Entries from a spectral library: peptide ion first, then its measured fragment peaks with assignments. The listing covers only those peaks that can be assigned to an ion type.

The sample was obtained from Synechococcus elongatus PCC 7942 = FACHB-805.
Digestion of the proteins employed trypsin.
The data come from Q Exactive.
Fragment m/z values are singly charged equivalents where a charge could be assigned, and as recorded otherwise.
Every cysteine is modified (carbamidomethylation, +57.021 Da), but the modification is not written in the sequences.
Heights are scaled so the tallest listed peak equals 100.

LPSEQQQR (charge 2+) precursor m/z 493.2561
112.087 8 R-NH3 immonium
158.093 5 y1-NH3
175.119 34 y1
183.150 23 a2
211.144 9 b2
303.178 6 y2
431.236 16 y3
559.291 23 y4
688.337 18 y5
757.359 5 y6-H2O
775.368 100 y6
872.426 34 y7
Conf.: 99%

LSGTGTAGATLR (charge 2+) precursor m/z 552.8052
131.081 11 int GT-CO
141.066 6 int GT-H2O
145.060 7 int SG
158.092 13 y1-NH3
159.076 25 int GT
173.128 64 a2
175.119 59 y1
183.113 18 b2-H2O
200.103 11 int AGA
201.123 50 b2
228.096 11 int SGT-H2O
240.134 28 b3-H2O
246.107 9 int SGT
271.177 10 y2-NH3
288.202 8 y2
389.251 13 y3
460.285 10 y4
517.309 95 y5
588.345 64 y6
689.396 36 y7
746.413 100 y8
847.462 22 y9
904.485 97 y10
973.502 13 y11-H2O
991.514 68 y11
Conf.: 99%

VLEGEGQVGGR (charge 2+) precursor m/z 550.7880
112.087 7 R-NH3 immonium
158.092 6 y1-NH3
169.061 4 int EG-H2O
175.119 15 y1
185.165 100 a2
186.087 3 int GQ
187.071 7 int EG
213.160 42 b2
215.139 11 int LE-CO
232.140 5 y2
243.133 10 int LE
272.137 3 y3-NH3
289.162 23 y3
388.230 15 y4
573.311 38 y6
702.349 7 y7
759.374 62 y8
870.403 15 y9-H2O
888.415 83 y9
1001.503 6 y10
Conf.: 99%

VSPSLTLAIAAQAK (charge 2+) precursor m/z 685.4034
129.102 21 y1-H2O
130.086 14 y1-NH3
147.113 17 y1
157.097 48 int SP-CO
159.113 31 a2
167.081 48 int SP-H2O
185.092 91 int SP
187.108 31 b2
187.144 11 int LT-CO
200.104 12 int AQ
215.139 17 int LT
218.150 23 y2
254.114 19 int SPS-H2O
271.140 15 int AAQ
272.124 10 int SPS
280.166 69 int PSL-H2O
298.176 26 int PSL
329.184 11 y3-NH3
346.207 19 y3
399.221 20 int PSLT
417.246 38 y4
488.285 64 y5
583.347 15 y12-H2O++
601.367 48 y6
672.404 100 y7
785.493 64 y8
886.534 95 y9
999.628 27 y10
1086.648 41 y11
1183.713 29 y12
Conf.: 99%